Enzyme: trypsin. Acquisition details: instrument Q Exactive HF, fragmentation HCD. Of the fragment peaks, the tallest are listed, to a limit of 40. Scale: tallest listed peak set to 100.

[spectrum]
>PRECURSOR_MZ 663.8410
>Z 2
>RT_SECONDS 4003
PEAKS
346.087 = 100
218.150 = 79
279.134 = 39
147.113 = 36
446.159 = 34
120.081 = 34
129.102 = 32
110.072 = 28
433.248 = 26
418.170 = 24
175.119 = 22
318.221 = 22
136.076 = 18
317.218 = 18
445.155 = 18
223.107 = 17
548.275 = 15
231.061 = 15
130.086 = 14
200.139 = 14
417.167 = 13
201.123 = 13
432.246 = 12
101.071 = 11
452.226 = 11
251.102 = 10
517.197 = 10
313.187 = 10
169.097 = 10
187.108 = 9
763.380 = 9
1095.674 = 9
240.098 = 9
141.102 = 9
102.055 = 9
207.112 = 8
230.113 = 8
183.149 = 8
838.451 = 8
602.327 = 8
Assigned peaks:
147.11	y1 +K
763.38	y8
251.10	b2 +SY
129.10	y1-H2O
130.09	y1-NH3
187.11	y2-NH3
223.11	a2
136.08	immonium Y
Likeliest peptide: SYLTVAIGC(cam)TGGK
Posterior probability: 0.90
Formula: C57H95N15O19S
Monoisotopic mass: 1325.6649 Da
Matched intensity: 18%
Bonds covered: 3 of 12
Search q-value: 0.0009
Measured neutral mass: 1325.667 Da
Stretches of unproven order: S1-Y2, L3-V5, A6-G12